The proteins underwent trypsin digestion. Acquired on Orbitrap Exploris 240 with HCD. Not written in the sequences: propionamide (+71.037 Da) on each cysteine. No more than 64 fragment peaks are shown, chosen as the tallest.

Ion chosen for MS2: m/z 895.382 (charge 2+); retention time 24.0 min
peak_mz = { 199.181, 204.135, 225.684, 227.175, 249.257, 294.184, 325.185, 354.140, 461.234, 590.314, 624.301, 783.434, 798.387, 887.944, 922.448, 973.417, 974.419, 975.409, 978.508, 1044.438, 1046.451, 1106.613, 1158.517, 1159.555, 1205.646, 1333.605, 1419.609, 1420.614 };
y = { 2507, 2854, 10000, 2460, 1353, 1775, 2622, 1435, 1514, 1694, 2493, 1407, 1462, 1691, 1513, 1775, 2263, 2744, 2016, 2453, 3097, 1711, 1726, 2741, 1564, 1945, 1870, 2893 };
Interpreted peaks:
mz,ion
204.135,y2
354.140,b4-18
461.234,y4
624.301,y5
973.417,y8
1044.438,y9
Call: ADGQSCLASMMYQEGK
Probability: 0.90
Could also be: none
Modifications: only the fixed ones
Share of listed intensity explained: 19%
Bonds covered: 5 of 15
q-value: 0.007
Measured neutral mass: 1788.749 Da